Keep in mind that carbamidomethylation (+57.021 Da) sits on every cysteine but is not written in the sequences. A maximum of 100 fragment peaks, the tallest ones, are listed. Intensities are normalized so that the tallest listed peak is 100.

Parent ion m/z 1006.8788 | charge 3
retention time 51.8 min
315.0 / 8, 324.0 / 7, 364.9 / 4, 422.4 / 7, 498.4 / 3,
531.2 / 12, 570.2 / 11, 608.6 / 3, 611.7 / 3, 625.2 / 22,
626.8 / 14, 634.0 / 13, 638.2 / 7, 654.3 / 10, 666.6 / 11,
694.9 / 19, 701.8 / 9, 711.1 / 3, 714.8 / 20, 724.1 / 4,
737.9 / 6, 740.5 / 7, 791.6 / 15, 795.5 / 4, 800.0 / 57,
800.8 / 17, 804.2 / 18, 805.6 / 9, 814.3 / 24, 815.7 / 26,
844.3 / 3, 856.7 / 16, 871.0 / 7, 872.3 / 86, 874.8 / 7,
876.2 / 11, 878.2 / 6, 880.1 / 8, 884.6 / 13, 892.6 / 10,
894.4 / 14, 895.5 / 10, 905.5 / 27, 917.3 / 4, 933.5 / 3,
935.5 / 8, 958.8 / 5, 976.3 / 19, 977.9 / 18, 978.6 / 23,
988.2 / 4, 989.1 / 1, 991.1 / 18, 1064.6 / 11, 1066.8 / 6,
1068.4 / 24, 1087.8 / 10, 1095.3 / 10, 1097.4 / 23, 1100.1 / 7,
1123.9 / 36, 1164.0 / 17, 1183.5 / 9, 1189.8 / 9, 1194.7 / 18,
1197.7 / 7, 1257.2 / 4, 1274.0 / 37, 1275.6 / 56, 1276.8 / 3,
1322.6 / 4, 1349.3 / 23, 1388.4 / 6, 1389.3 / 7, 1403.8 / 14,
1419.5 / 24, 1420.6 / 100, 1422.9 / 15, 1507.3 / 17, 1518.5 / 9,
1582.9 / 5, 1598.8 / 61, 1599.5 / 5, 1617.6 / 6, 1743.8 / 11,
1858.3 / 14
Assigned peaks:
m/z 894.4: y7
m/z 1064.6: y9
m/z 1275.6: y11
m/z 694.9: y12²⁺
m/z 1598.8: y14
m/z 800.0: y14²⁺
m/z 856.7: y15²⁺
m/z 1389.3: y25²⁺
m/z 1194.7: b11
m/z 1420.6: b13
m/z 711.1: b13²⁺
m/z 1743.8: b16
m/z 872.3: b16²⁺
m/z 1858.3: b17
m/z 977.9: b18²⁺
m/z 1349.3: b25²⁺
m/z 1422.9: b26²⁺
m/z 933.5: y8-H2O
m/z 701.8: b13-H2O²⁺
m/z 498.4: a5
m/z 1276.8: y11 iso1
Rank 1: LQGLNTQLPDNLIPLINPLGEENSIM(+15.99)R
Probability: 90%
Mods: oxidation on M26
Elemental formula: C131H220N36O43S
Theoretical neutral mass: 3017.5856 Da
Mass error: +9.6 ppm
Cleavages seen: 11 of 26
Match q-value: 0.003
Source protein: Phenylalanine--tRNA ligase beta subunit (pheT, A0ABY6HKW3)
Residues: 528-554
Organism: Acetobacterium wieringae
Precursor neutral mass: 3017.615 Da
Order taken from the database: L1-Q2, G3-N11, P14-L15, L19-G20, E21-I25

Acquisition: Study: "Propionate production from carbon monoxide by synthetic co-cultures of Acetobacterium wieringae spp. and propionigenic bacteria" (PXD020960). The study covers Acetobacterium wieringae and Anaerotignum neopropionicum DSM 3847. Experimental condition: strain: Acetobacterium wieringae strain JM + Anaerotignum neopropionicum DSM 3847; material: cell pellet; treatment: carbon monoxide with 20 mM acetate; medium: basal medium with 1 mM formate, 0.1 g/L yeast extract, 20 mM acetate, CO/N2/CO2 (50:30:20) headspace; time: day 4; extract: SDS lysate, in-gel trypsin digest; fraction: gel slice 1. Peptides were produced with trypsin as the protease. How were the spectra acquired? On LTQ Orbitrap, using CID. Expect fragment mass errors of up to 0.5 m/z.